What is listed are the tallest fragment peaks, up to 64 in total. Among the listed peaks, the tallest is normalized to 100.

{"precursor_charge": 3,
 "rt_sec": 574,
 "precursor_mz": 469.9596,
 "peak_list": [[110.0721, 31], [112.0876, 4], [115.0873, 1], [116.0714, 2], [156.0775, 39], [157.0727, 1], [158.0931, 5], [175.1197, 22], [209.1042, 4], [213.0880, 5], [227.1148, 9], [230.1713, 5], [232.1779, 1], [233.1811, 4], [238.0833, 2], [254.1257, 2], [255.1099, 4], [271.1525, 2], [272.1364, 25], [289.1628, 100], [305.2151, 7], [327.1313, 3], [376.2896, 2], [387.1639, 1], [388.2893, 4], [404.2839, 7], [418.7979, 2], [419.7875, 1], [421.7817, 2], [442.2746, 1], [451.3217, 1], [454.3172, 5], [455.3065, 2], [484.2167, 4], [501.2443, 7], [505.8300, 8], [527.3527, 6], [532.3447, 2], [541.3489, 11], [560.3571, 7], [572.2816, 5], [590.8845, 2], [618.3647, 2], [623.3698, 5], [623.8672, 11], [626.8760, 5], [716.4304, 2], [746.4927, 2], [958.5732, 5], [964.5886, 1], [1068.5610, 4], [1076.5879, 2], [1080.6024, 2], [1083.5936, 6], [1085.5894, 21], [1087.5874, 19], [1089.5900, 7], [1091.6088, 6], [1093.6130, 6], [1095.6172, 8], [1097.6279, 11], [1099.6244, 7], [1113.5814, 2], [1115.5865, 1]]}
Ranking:
#1 (tmtpro)-VK(tmtpro)APDNR (0.98)
Mods: a TMTpro tag on the N-terminus and a TMTpro tag on K2; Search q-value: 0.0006; Protein match: Dolichyl-diphosphooligosaccharide--protein glycosyltransferase subunit STT3B (Stt3b, Q3TDQ1); Protein's organism: Mus musculus
Identified fragments: y1 +R (175.1197), y2 +N (289.1628), y4 +PD (501.2443), y5 +A (572.2816), b1 +(tmtpro)-V (404.2839), b2(2+) +K(tmtpro) (418.7979), b3(2+) +A (454.3172), b5(2+) +PD (560.3571), y1-NH3 (158.0931), y2-H2O (271.1525), y2-NH3 (272.1364), y3-NH3 (387.1639), y4-NH3 (484.2167), a1 (376.2896), int PDN (327.1313), int K(tmtpro)APD (716.4304), imm. R-NH3 (112.0876), intact tag (305.2151)

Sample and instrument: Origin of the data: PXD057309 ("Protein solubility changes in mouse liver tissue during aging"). Species: Mus musculus. Experimental condition: run type: fraction series; material: liver; fraction: 48. Enzymatic digestion was performed using trypsin. Recorded with HCD fragmentation (instrument: Orbitrap Exploris 480).